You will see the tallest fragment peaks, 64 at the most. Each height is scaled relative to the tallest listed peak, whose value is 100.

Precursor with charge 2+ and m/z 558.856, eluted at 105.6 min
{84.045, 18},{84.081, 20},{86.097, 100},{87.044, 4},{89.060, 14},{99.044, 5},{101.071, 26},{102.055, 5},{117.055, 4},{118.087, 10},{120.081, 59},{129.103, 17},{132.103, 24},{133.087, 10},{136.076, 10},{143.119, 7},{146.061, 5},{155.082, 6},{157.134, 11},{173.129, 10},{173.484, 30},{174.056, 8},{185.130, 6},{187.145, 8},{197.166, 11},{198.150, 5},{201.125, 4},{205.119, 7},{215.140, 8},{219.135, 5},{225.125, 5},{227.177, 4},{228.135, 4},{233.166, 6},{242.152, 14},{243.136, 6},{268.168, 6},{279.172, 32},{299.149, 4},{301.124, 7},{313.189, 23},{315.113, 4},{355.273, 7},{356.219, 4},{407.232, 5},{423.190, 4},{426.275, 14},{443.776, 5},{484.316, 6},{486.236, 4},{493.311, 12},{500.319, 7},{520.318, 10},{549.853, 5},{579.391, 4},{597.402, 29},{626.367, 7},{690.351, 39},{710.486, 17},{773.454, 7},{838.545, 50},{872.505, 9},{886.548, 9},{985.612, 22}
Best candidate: KIIEILQFI (50%); else KILEILQFI (50%)
The I/L forms fit the peaks equally well.
Neutral mass: 1115.697 Da
Labelled peaks (first sequence):
mz,ion
84.05,imm(E-H2O)
84.08,imm(K-NH3)
86.10,imm(L/I)
101.07,imm(Q)
102.06,imm(E)
120.08,imm(F)
132.10,y1+
215.14,int IE-CO
225.13,int IE-H2O
227.18,int II
242.15,int LQ
243.14,int IE
279.17,y2+
355.27,b3+
356.22,int IIE
407.23,y3+
484.32,b4+
493.31,b8++
520.32,y4+
549.85,precursor-H2O++
579.39,b5-H2O+
597.40,b5+
710.49,b6+
838.55,b7+
985.61,b8+

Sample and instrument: This one is from Homo sapiens. The sample: run type: fraction series; strain: SK-N-MC expressing HLA-A*02:01; material: cells; health: Ewing sarcoma; treatment: interferon gamma; dose: 100 IU/mL; time: 24 h; extract: HLA class I peptides (bb7.2 immunoprecipitation); fraction: 1. Which protease was used? None; the peptides were measured undigested. Spectra from Orbitrap Fusion, fragmentation method HCD.